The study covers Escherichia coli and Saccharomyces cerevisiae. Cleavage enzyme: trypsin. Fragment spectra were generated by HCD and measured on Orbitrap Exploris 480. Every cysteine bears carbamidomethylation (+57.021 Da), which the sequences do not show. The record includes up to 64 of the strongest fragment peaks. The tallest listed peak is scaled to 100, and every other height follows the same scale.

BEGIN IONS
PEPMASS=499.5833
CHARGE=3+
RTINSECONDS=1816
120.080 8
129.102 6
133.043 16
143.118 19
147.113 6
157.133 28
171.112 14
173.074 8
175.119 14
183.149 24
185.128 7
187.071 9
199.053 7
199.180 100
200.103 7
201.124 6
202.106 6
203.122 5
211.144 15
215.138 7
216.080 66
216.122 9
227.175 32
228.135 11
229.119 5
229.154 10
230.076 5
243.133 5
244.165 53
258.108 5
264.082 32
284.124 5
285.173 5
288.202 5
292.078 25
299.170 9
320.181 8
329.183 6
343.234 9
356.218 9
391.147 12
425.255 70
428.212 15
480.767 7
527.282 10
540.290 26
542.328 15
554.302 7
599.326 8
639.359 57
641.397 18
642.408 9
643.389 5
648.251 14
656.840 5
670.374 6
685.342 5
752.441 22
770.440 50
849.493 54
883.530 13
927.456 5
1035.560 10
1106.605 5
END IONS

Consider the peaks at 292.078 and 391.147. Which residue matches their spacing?
The gap equals 99.069 and corresponds to valine (V), which has a residue mass of 99.068.

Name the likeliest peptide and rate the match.
1. CMVAGEPIVDHIR | confident

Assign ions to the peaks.
175.119 -> y1 +R, 288.202 -> y2 +I, 540.290 -> y4 +DH, 639.359 -> y5 +V, 320.181 -> y5++, 752.441 -> y6 +I, 849.493 -> y7 +P, 1035.560 -> y9 +GE, 1106.605 -> y10 +A, 292.078 -> b2 +CM, 391.147 -> b3 +V, 648.251 -> b6 +AGE, 480.767 -> y8-H2O++, 133.043 -> a1, 264.082 -> a2, 228.135 -> int VAG, 258.108 -> int AGE, 284.124 -> int GEP

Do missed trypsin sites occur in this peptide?
Missed sites: 0.

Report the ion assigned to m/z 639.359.
m/z 639.359 corresponds to y5, i.e. the last 5 residues (VDHIR), charge 1+.